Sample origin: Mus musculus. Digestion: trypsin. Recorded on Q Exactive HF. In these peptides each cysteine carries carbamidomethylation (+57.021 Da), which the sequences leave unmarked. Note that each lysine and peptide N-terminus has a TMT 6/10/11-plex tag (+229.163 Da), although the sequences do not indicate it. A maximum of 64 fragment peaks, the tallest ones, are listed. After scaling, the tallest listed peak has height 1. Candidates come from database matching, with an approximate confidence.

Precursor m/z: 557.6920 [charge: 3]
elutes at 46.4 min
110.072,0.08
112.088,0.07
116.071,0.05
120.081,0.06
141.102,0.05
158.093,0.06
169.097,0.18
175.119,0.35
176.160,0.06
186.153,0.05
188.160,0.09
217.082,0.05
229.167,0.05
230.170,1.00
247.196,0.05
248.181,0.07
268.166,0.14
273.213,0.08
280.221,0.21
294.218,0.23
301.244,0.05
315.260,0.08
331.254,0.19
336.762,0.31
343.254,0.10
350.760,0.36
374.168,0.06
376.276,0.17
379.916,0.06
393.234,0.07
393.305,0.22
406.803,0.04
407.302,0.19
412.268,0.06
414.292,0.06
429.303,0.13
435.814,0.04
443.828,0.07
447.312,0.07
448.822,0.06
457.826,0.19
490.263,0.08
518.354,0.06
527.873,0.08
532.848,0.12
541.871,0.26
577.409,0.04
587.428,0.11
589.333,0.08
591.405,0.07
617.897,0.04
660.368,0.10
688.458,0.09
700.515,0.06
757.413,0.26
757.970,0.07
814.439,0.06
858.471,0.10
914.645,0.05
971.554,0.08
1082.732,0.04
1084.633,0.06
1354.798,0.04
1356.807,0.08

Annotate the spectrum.
intact tag 230.170, b2^2+ 350.760, y1 175.119, b6^2+ 541.871, b1^2+ 294.218, b4^2+ 457.826, b3^2+ 407.302, int PAV 268.166, b1 587.428, y6 660.368, y8 858.471, y4 490.263, y5 589.333, y9 971.554, b7^2+ 591.405, Imm-R-NH3 112.088, y10 1084.633, y1-NH3 158.093, b2 700.515, b4-H2O^2+ 448.822, y3-NH3 374.168, b4 914.645, b6 1082.732

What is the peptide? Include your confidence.
  KLITPAVVSER (99%)

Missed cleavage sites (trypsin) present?
The number of missed sites is 1: after K1.

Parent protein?
Small ribosomal subunit protein eS25 (Rps25, P62852), residues 66 to 76.

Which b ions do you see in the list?
b1, b2, b3, b4, b6 and b7.